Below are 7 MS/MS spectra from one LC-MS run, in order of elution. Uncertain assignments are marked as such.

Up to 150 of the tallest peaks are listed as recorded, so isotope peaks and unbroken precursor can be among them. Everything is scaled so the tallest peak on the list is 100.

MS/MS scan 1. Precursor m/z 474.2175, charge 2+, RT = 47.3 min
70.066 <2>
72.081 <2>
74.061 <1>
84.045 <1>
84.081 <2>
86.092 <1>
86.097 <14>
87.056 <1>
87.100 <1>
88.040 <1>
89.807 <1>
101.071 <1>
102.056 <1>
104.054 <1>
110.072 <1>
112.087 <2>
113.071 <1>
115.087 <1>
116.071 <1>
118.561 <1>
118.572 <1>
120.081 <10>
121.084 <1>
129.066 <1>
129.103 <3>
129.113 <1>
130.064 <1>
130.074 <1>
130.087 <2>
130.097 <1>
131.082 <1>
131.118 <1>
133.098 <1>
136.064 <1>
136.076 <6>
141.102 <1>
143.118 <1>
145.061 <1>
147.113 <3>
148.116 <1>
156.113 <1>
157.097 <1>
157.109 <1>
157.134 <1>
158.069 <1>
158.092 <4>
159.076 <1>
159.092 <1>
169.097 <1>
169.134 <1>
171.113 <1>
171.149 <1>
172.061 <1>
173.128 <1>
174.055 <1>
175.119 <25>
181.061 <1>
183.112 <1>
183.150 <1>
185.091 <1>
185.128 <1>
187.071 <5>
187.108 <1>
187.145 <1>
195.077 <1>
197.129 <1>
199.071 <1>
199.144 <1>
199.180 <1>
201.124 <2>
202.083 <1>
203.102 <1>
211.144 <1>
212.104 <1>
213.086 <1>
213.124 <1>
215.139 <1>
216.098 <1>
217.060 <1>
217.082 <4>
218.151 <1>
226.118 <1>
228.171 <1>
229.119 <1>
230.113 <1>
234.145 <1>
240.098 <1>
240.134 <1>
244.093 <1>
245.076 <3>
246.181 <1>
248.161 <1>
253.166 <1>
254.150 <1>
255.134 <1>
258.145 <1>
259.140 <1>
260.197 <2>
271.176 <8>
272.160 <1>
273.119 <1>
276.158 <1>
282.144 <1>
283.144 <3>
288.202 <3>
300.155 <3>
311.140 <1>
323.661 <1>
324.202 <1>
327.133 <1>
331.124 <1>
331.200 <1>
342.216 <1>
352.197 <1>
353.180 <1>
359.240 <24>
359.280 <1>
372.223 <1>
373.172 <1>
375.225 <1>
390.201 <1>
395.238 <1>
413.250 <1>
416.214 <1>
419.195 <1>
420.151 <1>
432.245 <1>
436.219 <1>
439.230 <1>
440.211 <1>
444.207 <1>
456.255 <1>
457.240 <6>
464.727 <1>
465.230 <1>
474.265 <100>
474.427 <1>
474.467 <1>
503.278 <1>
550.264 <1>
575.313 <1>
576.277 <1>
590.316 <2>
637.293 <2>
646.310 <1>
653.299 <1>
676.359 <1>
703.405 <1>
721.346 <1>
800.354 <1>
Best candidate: FYSNW(diox)AK
Match probability: 75%
Precursor neutral mass: 946.420 Da
Assignments: imm K-NH3 84.08; imm N 87.06; imm F 120.08; imm F 13C 121.08; y1-H2O 129.10; y1-NH3 130.09; imm Y 136.08; y1 147.11; y1 13C 148.12; imm W 159.09; y2-NH3 201.12; y2 218.15; a2 283.14; b2 311.14; y3-NH3 419.20; y3 436.22; y4 550.26; y5 637.29; y6 800.35

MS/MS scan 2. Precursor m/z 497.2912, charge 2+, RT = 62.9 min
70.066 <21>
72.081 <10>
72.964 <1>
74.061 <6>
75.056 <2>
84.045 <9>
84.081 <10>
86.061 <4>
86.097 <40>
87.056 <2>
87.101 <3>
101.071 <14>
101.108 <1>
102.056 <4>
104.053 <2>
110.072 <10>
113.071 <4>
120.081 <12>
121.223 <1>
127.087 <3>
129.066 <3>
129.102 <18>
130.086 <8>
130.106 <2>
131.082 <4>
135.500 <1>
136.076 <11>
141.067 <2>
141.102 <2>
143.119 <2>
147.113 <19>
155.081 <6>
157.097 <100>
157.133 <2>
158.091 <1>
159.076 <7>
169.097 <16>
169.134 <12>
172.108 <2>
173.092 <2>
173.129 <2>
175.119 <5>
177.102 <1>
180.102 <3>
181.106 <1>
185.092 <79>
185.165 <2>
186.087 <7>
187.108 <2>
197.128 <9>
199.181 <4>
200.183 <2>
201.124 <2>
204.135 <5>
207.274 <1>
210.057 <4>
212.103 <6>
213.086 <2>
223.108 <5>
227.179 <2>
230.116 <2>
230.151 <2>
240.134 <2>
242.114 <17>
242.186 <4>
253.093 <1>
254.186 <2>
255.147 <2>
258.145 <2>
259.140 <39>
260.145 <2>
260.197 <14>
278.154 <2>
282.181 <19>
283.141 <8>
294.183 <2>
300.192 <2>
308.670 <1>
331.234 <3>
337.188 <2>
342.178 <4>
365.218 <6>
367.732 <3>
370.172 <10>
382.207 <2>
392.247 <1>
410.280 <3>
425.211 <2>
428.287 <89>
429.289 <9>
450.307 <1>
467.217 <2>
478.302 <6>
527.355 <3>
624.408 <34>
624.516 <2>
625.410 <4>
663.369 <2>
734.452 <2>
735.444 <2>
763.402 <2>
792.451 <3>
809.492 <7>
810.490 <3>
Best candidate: (+26)-SAGQPVPALK
Match probability: 85%
Explained intensity: 74%
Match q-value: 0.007
Precursor neutral mass: 992.568 Da
Order taken from the database: S1-A2
Assignments: imm P 70.07; imm V 72.08; imm Q-NH3 84.05; imm K-NH3 84.08; a1 86.06; imm L/I 86.10; imm L/I 13C 87.10; imm Q 101.07; imm K 101.11; int(AG) 129.07; y1-H2O 129.10; y1-NH3 130.09; y1-H2O 13C 130.11; int(PA-CO) 141.10; y1 147.11; a2 157.10; int(GQ-CO) 158.09; int(PA) 169.10; int(PV-CO) 169.13; b2 185.09; int(GQ) 186.09; int(PV) 197.13; b3 242.11; y2-H2O 242.19; y2 260.20; int(PAL) 282.18; int(GQP) 283.14; int(PVP) 294.18; y3 331.23; a4 342.18; int(PVPA) 365.22; b4 370.17; int(GQPV) 382.21; y4-H2O 410.28; y4 428.29; y4 13C 429.29; int(PVPAL) 478.30; y5 527.36; y6 624.41; y6 13C 625.41; y7-NH3 735.44; y8 809.49; y8 13C 810.49

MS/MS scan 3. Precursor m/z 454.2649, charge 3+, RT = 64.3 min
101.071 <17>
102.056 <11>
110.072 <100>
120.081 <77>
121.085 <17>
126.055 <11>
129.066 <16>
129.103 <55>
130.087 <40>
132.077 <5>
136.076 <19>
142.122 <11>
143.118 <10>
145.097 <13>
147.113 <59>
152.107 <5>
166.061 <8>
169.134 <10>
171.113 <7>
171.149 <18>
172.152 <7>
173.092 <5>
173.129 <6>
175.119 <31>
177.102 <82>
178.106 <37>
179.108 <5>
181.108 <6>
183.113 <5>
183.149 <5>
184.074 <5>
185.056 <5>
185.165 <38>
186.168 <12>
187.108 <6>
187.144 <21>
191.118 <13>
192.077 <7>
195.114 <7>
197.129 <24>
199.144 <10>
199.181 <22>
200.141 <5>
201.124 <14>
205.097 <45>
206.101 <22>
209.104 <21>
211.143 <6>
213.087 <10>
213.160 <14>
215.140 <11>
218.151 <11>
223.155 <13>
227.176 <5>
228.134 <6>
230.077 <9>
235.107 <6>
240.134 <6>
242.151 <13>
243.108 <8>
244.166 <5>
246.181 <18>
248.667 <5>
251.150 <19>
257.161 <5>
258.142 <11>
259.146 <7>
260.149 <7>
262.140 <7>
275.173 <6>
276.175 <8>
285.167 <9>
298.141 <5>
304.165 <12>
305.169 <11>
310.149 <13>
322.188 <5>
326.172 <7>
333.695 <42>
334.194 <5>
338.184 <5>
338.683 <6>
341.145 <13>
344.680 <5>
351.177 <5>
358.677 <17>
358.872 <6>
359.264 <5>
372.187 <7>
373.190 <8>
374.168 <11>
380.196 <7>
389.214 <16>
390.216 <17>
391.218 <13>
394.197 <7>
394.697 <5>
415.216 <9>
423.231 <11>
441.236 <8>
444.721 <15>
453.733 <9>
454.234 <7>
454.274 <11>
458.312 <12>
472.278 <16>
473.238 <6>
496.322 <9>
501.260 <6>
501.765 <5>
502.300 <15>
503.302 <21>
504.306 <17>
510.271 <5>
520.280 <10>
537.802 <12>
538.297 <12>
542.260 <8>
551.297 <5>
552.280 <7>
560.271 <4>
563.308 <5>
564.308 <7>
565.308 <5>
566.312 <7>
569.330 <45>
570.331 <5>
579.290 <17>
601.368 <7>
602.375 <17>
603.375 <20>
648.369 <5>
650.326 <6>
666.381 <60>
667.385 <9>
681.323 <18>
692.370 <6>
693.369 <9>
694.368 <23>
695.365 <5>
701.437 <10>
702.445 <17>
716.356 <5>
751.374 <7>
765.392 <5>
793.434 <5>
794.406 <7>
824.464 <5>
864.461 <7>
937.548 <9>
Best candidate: LTAHLDNVHIVK selected as M+1
Match probability: 99%
Formula: C61H102N18O17
Explained intensity: 21%
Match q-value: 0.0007
Precursor neutral mass: 1359.773 Da (M+1 peak)
Order taken from the database: L1-T2
Assignments: imm H 110.07; y1-H2O 129.10; y1-NH3 130.09; y1 147.11; a2 187.14; b2-H2O 197.13; b2 215.14; y2 246.18; y4++ 248.67; b6++ 326.17; y9+++ 358.87; y3 359.26; b4 423.23; y4 496.32; b9++ 501.26; b9++ 13C 501.77; y9++ 537.80; y10-H2O++ 564.31; b7 765.39; y7 824.46; b8 864.46; y8 937.55

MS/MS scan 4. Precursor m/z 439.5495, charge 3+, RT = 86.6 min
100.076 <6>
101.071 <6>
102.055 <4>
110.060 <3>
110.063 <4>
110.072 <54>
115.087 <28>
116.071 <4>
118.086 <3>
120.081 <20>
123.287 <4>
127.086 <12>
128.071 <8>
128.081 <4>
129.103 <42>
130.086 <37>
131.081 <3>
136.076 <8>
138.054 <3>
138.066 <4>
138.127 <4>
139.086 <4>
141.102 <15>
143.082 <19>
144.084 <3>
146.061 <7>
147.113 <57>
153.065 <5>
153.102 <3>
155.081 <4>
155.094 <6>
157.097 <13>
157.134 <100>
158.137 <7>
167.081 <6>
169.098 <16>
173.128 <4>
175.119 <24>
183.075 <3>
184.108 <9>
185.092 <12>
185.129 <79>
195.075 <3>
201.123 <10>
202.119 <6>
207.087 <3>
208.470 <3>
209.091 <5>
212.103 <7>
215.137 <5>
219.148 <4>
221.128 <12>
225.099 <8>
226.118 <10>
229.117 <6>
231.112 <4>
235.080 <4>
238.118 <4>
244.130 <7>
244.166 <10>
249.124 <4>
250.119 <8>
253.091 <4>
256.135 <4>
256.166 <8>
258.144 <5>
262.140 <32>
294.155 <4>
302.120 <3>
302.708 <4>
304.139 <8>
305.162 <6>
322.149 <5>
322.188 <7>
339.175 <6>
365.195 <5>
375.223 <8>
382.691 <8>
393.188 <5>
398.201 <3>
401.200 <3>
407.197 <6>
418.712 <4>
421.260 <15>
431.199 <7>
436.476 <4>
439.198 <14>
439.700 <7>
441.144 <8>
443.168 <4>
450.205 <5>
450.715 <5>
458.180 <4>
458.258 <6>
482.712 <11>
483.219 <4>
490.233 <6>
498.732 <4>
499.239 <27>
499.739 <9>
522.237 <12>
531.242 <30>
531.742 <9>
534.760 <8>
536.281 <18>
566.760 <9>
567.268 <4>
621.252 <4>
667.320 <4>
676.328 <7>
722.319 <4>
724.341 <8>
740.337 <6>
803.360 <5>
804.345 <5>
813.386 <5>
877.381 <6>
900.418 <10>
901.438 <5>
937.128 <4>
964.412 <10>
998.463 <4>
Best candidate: LAAPSHW(diox)M(ox)LDK
Match probability: 85%
Formula: C58H89N15O18S
Explained intensity: 62%
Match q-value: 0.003
Precursor neutral mass: 1315.627 Da
Order taken from the database: L1-A2, W7-M8
Assignments: imm H 110.07; int(AA-CO) 115.09; y1-H2O 129.10; y1-NH3 130.09; int(AP-CO) 141.10; int(AA) 143.08; int(AA) 13C 144.08; y1 147.11; int(PS-CO) 157.10; a2 157.13; a2 13C 158.14; int(PS-H2O) 167.08; int(AP) 169.10; int(PS) 185.09; b2 185.13; int(LD-CO) 201.12; int(SH-H2O) 207.09; int(SH) 225.10; int(LD) 229.12; y2-H2O 244.13; b3 256.17; y2 262.14; int(PSH-H2O) 304.14; int(PSH) 322.15; y3 375.22; int(APSH) 393.19; int(SHW(diox)) 443.17; y7-CH4SO++ 450.72; y4-CH4SO 458.26; y7++ 482.71; y8-CH4SO++ 499.24; y8-CH4SO++ 13C 499.74; y8-H2O++ 522.24; y8++ 531.24; y8++ 13C 531.74; y9-CH4SO++ 534.76; y9++ 566.76; y5-CH4SO 676.33; y5-H2O 722.32; y5 740.34; y6-CH4SO 813.39; y6 877.38; y7-CH4SO 900.42; y7 964.41

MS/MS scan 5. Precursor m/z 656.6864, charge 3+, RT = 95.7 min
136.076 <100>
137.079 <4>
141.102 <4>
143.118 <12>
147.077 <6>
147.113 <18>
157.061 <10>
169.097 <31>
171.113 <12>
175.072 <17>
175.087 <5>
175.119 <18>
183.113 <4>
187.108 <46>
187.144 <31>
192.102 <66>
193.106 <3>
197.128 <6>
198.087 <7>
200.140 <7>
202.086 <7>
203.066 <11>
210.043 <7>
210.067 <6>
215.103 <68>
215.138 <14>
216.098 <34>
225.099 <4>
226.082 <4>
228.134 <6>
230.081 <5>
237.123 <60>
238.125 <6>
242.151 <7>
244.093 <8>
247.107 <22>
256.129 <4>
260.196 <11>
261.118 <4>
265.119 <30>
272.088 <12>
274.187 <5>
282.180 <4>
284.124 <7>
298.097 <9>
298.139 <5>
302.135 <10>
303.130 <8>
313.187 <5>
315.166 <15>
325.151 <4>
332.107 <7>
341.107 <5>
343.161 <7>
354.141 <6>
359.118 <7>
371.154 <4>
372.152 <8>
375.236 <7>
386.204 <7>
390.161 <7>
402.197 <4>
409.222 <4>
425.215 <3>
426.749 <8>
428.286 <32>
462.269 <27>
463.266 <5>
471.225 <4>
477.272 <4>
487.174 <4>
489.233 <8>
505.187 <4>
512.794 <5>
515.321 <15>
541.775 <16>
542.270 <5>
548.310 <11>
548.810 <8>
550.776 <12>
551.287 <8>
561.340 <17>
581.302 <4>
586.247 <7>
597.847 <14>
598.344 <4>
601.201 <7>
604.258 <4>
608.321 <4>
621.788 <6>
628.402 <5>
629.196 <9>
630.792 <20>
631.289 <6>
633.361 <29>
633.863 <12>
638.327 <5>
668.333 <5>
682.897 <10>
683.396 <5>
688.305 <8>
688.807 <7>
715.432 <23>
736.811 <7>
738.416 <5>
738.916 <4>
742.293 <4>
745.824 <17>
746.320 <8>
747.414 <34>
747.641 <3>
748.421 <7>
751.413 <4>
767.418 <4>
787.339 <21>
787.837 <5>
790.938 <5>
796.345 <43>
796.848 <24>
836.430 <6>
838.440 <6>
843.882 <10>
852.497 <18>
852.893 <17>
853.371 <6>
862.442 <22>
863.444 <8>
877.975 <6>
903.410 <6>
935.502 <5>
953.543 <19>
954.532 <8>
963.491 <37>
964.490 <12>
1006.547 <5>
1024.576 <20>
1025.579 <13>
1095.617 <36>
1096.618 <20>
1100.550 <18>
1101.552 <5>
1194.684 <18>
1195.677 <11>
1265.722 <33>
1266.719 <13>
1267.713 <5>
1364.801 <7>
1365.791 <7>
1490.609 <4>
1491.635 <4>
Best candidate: VN(deam)SSSQVAVAATHSLSPALK
Match probability: 98%
Formula: C84H142N24O30
Explained intensity: 34%
Precursor neutral mass: 1967.037 Da
Order taken from the database: V1-N2, S4-Q6, P17-A18
Assignments: y1 147.11; a2 187.11; b2 215.10; int(AVA) 242.15; int(SPA) 256.13; y2 260.20; int(PAL) 282.18; b3-H2O 284.12; b3 302.14; int(SSQ) 303.13; int(AVAA) 313.19; int(SQV) 315.17; b4-H2O 371.15; int(SQVA) 386.20; int(SSSQ) 390.16; int(SSQV) 402.20; int(HSLS) 425.22; y8++ 426.75; y4 428.29; y9++ 477.27; y10++ 512.79; y5 515.32; y11++ 548.31; y11++ 13C 548.81; b6-H2O 586.25; y12++ 597.85; y12++ 13C 598.34; b6 604.26; y6 628.40; y13++ 633.36; y13++ 13C 633.86; y14++ 682.90; y14++ 13C 683.40; y7 715.43; y15-NH3++ 738.42; y15-NH3++ 13C 738.92; y8 852.50; y9 953.54; y10 1024.58; y10 13C 1025.58; y11 1095.62; y11 13C 1096.62; y12 1194.68; y13 1265.72; y13 13C 1266.72; y13 13C2 1267.71; y14 1364.80

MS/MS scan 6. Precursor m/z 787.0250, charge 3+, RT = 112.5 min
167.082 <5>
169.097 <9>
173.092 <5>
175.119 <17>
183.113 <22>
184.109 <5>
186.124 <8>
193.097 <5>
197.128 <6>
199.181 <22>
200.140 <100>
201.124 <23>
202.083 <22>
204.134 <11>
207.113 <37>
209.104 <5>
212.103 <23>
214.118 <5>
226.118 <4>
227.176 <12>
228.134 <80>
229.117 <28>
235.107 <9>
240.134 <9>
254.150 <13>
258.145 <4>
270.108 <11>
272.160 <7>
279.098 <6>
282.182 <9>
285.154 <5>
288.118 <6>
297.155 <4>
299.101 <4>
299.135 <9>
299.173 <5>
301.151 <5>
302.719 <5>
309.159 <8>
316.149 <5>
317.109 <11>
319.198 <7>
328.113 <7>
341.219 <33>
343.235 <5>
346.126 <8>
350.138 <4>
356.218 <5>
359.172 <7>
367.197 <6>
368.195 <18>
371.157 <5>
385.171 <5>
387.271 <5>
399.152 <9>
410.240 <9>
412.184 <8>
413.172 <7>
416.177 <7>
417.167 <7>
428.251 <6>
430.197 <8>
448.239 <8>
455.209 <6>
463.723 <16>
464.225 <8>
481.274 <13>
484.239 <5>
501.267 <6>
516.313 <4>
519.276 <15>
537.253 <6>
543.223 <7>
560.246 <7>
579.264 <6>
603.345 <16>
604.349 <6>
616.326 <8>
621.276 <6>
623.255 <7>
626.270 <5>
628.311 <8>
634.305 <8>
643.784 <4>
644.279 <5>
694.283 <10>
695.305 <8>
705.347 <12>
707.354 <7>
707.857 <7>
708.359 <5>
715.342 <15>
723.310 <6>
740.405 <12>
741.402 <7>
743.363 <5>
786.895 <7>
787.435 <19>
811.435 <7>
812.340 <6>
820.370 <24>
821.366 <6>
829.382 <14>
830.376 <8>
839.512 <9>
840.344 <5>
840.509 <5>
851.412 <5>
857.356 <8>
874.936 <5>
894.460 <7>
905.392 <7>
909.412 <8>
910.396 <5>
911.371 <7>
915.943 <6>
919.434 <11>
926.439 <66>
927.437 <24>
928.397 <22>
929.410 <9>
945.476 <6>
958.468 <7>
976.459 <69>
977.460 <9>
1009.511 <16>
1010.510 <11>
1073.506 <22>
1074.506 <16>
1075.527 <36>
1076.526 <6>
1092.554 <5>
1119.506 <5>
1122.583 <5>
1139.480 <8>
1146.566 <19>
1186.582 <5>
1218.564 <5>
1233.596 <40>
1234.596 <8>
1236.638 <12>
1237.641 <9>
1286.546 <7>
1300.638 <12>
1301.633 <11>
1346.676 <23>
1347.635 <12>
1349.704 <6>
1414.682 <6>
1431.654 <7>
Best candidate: AYDNQQHAPNFFPNSFNYGK
Match probability: 99%
Formula: C108H143N29O32
Explained intensity: 23%
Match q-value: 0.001
Precursor neutral mass: 2358.053 Da
Order taken from the database: A1-Y2, N4-Q6, P9-N10, F16-N17, G19-K20
Assignments: y2-H2O 186.12; y2 204.13; a2 207.11; b2 235.11; int(PNS) 299.14; b3 350.14; int(PNF) 359.17; y3 367.20; y8-NH3++ 455.21; y8++ 463.72; y8++ 13C 464.23; y9++ 537.25; int(PNSFN) 560.25; y5 628.31; b11++ 643.78; y6 715.34; int(PNSFNY) 723.31; y14++ 820.37; y7 829.38; b7 857.36; y8-NH3 909.41; b8-H2O 910.40; b8-NH3 911.37; y8 926.44; y8 13C 927.44; b8 928.40; y9 1073.51; y9 13C 1074.51; b10 1139.48; b11 1286.55; y12 1431.65

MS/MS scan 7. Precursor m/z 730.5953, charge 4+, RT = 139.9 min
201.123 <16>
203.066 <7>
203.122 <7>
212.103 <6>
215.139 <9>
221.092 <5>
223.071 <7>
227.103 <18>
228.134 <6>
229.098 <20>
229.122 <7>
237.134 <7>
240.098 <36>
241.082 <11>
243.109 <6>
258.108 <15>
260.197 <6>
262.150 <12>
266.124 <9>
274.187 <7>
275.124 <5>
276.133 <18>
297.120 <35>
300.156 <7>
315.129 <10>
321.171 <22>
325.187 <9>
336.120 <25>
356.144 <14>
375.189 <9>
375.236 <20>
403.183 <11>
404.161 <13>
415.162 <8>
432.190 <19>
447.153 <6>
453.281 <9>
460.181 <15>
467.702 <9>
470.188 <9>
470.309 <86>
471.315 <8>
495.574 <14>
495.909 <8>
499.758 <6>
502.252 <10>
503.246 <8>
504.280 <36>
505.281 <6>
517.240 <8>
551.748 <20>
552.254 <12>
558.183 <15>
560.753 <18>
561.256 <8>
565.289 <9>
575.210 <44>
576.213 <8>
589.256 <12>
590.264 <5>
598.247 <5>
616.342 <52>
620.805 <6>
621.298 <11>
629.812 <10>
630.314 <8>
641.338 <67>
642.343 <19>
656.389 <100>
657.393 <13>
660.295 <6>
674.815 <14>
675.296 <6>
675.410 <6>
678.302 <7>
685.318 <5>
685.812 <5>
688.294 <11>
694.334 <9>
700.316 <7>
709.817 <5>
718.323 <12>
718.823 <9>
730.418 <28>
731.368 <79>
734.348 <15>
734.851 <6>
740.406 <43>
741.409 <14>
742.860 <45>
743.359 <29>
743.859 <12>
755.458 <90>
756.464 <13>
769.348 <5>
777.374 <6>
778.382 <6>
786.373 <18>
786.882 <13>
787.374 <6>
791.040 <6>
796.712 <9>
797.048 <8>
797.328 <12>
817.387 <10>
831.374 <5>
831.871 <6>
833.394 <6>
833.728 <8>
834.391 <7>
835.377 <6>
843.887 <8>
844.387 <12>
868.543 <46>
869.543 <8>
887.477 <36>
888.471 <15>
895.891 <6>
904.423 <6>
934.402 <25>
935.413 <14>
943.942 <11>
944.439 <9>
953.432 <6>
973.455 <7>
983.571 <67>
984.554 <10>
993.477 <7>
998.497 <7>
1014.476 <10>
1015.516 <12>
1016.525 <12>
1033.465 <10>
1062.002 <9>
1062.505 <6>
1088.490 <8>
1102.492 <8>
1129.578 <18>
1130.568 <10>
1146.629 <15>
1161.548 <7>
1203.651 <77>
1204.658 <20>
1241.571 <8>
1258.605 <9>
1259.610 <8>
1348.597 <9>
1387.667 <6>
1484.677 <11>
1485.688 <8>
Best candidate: C(pyrocam)LFQGAHHVSIDSPEENQFVHELSR
Match probability: 70%
Precursor neutral mass: 2918.352 Da
Assignments: a2 229.10; y2 262.15; int(GAH) 266.12; y5++ 321.17; int(PEE) 356.14; y3 375.24; int(GAHH) 403.18; b3 404.16; b8++ 467.70; int(PEEN) 470.19; y12+++ 495.57; y12+++ 13C 495.91; y8-NH3++ 499.76; y4 504.28; y4 13C 505.28; b9++ 517.24; b10-H2O++ 551.75; b10-H2O++ 13C 552.25; b10++ 560.75; b10++ 13C 561.26; y9++ 565.29; int(PEENQ) 598.25; y10-H2O++ 620.81; y10-NH3++ 621.30; y10++ 629.81; y10++ 13C 630.31; y5 641.34; y5 13C 642.34; b12++ 674.82; b18+++ 678.30; y11-H2O++ 685.32; y11-NH3++ 685.81; y11++ 694.33; b13-NH3++ 709.82; b13++ 718.32; b13++ 13C 718.82; y12-NH3++ 734.35; y12-NH3++ 13C 734.85; y6 740.41; y6 13C 741.41; y12++ 742.86; y12++ 13C 743.36; y12++ 13C2 743.86; a7 769.35; y13-H2O++ 777.37; y13++ 786.37; y21+++ 796.71; y21+++ 13C 797.05; b7 797.33; b15++ 831.37; b15++ 13C 831.87; y14-NH3++ 835.38; y14++ 843.89; y14++ 13C 844.39; y7 887.48; b16++ 895.89; b8 934.40; b8 13C 935.41; y16++ 943.94; y16++ 13C 944.44; y17++ 993.48; y8-NH3 998.50; y8 1015.52; y8 13C 1016.53; b9 1033.47; y18++ 1062.00; y18++ 13C 1062.51; b10-H2O 1102.49; y9 1129.58; y10-NH3 1241.57; y10 1258.61; y10 13C 1259.61; b12 1348.60; y11 1387.67

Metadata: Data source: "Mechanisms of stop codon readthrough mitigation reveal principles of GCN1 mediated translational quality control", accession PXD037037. The study's record names Caenorhabditis elegans and Homo sapiens. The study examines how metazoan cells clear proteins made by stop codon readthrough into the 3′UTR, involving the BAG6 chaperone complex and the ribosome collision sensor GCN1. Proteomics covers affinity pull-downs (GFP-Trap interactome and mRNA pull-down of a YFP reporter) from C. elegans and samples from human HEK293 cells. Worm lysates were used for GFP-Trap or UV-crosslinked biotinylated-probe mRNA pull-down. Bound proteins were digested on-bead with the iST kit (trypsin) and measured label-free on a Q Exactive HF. The digest was prepared with trypsin. Recorded with HCD fragmentation (instrument: Q Exactive HF).